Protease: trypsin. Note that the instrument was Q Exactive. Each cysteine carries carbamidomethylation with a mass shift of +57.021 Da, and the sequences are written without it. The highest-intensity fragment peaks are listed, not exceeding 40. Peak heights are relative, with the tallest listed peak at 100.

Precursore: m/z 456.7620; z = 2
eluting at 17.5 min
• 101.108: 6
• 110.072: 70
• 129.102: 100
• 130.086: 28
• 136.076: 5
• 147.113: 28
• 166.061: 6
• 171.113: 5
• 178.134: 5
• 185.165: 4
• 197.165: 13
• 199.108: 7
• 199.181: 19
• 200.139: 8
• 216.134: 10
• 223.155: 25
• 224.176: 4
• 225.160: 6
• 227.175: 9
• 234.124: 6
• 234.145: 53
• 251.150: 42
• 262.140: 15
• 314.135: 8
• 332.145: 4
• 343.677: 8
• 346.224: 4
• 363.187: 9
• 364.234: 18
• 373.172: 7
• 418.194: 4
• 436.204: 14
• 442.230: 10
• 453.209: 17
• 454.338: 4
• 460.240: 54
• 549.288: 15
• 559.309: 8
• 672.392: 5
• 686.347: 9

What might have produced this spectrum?
ILHLSDSK
Est. probability: 98%

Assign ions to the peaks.
- y1-H2O, 129.102
- imm. H, 110.072
- y2, 234.145
- internal-LH, 251.150
- y1-NH3, 130.086
- y1, 147.113
- internal-LH-CO, 223.155
- a2, 199.181
- b3, 364.234
- internal-HLSD, 453.209
- y5, 549.288
- y4, 436.204
- y2-H2O, 216.134
- y6, 686.347
- b2, 227.175
- y6++, 343.677
- imm. K, 101.108
- b3-H2O, 346.224
- y4-H2O, 418.194
- y3-NH3, 332.145
Likely also present: KLIVPTDK (2+, m/z 457.29): y2 262.140, y3 363.187, b4 454.338, y4 460.240, y5 559.309, y6 672.392